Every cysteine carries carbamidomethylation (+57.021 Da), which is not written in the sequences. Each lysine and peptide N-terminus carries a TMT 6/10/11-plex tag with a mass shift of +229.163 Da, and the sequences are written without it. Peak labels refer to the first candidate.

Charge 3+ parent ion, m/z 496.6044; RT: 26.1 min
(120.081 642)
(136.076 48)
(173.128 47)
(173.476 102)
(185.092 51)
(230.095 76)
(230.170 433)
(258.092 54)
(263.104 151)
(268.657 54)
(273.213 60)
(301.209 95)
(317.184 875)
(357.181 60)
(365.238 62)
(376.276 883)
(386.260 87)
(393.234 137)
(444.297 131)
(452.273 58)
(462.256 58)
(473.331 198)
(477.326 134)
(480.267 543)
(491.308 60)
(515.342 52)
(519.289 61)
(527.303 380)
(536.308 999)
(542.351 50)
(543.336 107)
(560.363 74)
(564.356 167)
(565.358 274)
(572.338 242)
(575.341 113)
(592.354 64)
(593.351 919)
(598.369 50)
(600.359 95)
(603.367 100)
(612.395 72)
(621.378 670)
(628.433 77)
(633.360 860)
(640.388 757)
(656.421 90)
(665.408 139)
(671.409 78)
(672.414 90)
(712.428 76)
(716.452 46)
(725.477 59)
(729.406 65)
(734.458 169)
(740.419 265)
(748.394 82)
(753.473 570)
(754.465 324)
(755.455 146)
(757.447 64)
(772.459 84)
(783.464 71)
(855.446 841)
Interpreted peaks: 376.276 [y1 +K], 536.308 [y2 +C], 268.657 [y2^2+], 633.360 [y3 +P], 317.184 [y3^2+], 748.394 [y4 +D], 393.234 [b1 +Y], 480.267 [b2 +S], 593.351 [b3 +L], 740.419 [b4 +F], 855.446 [b5 +D], 462.256 [b2-18], 575.341 [b3-18], 365.238 [a1], 452.273 [a2], 565.358 [a3], 712.428 [a4], 230.095 [PC-28 internal], 258.092 [PC internal], 263.104 [FD internal], 120.081 [imm F], 136.076 [imm Y], 230.170 [cleaved tag]
Assignment: YSLFDPCK
Probability: 0.99
Molecular formula: C63[13C]8H108N12[15N]2O18S
Mass error: +1.2 ppm
Share of listed intensity explained: 58%
Backbone bonds with an ion: 7 of 7
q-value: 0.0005
Measured neutral mass: 1486.791 Da
Order not fixed by the main ion series: none

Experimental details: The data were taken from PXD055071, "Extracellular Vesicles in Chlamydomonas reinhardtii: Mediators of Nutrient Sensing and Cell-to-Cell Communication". Origin (species): Chlamydomonas reinhardtii. Conditions of this sample: material: extracellular vesicles from culture medium. Protease used: trypsin. Instrument: Orbitrap Fusion, HCD.